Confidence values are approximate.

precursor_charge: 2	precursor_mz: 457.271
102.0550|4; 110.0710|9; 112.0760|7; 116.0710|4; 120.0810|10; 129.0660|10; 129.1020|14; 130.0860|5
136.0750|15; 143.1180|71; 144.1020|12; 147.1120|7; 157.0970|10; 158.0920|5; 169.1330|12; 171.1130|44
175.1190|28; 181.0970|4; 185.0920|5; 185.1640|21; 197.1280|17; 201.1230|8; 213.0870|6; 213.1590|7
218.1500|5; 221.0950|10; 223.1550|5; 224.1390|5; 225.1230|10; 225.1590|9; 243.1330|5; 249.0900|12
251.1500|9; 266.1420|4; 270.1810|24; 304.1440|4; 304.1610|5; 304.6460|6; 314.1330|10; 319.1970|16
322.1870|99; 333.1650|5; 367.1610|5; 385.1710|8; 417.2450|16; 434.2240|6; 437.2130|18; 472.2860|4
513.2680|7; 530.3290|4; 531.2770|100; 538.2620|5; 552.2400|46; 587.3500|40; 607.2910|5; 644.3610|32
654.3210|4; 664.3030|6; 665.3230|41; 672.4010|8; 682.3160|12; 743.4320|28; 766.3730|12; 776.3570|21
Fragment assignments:
- 129.1020: y1-H2O
- 130.0860: y1-NH3
- 143.1180: a2
- 147.1120: y1
- 171.1130: b2
- 201.1230: y2-NH3
- 218.1500: y2
- 266.1420: y5++
- 270.1810: b3
- 314.1330: int(PDT)
- 319.1970: y3
- 385.1710: int(PDTA)
- 434.2240: y4
- 513.2680: y5-H2O
- 531.2770: y5
- 644.3610: y6
- 743.4320: y7
Proposed peptide: GLVIPDTAK (99%)
Cleavages seen: 7 of 8; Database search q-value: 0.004; Organism: Mycobacterium tuberculosis; Peptide ends: one end was not made by the enzyme

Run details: The study covers Homo sapiens and Mycobacterium tuberculosis H37Rv. The sample: material: exhaled breath condensate; extract: total protein, trypsin digest. Proteins were cut into peptides with trypsin. MS/MS acquired on Q Exactive HF-X.